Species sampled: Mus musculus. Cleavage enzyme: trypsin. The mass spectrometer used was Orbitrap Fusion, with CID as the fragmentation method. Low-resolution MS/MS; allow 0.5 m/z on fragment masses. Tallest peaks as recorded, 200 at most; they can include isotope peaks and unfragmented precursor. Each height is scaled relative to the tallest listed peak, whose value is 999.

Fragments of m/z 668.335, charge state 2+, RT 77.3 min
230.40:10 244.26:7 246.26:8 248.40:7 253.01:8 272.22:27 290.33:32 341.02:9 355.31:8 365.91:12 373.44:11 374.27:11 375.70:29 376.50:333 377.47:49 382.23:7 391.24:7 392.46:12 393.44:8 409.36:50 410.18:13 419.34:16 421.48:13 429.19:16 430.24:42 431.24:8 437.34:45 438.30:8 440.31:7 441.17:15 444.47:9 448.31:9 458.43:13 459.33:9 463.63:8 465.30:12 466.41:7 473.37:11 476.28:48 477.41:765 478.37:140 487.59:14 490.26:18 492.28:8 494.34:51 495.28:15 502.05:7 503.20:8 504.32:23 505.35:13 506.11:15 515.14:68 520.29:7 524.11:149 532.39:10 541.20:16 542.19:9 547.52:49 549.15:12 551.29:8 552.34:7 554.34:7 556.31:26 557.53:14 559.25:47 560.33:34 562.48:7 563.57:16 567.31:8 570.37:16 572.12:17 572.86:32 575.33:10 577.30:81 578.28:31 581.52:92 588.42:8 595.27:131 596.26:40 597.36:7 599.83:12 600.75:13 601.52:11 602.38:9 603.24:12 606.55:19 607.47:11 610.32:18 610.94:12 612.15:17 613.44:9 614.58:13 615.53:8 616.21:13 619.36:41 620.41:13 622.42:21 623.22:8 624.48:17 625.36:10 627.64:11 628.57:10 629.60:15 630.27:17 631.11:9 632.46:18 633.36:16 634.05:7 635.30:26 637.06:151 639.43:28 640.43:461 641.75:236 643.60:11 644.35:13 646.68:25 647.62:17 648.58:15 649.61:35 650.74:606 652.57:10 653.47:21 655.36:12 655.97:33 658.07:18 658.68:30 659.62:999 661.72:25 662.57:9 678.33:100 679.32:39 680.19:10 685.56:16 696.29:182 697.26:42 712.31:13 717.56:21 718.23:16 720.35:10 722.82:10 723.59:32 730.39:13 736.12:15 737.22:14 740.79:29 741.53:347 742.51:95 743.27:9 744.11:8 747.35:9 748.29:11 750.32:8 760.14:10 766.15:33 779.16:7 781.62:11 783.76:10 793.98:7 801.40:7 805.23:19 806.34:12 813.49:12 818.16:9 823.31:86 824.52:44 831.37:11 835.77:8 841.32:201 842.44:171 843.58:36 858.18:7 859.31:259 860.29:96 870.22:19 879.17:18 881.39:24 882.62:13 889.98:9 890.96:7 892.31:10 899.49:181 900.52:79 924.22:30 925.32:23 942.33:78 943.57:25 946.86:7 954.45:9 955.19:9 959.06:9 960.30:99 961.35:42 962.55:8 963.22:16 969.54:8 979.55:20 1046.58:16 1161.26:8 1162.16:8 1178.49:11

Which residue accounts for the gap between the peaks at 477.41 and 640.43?
Here the gap is 163.02, a match for tyrosine (Y) with its residue mass of 163.06.

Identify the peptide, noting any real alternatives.
  SSDFGTTYTK[+229.1629], 0.99

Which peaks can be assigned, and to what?
p-H2O++ = 659.62, y2 = 477.41, y3 = 640.43, y4 = 741.53, y1 = 376.50, b8 = 859.31, b8-H2O = 841.32, b7 = 696.29, y6 = 899.49, y7++ = 524.11, y2 13C = 478.37, b6 = 595.27, b7-H2O = 678.33, b9 = 960.30, b8 13C = 860.29, y4 13C = 742.51, y8++ = 581.52, b6-H2O = 577.30, y6 13C = 900.52, b9-H2O = 942.33, b5 = 494.34, y1 13C = 377.47, b5-H2O = 476.28, b4 = 437.34, b9 13C = 961.35, b7 13C = 697.26, b6 13C = 596.26, b7-H2O 13C = 679.32, y4-H2O = 723.59, b6-H2O 13C = 578.28, b3-H2O = 272.22, y3-H2O = 622.42, b5 13C = 495.28, b4 13C = 438.30

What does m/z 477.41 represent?
The peak at m/z 477.41 is the ion y2, which here means the last 2 residues (TK), charge 1+.

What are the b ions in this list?
b4, b5, b6, b7, b8 and b9.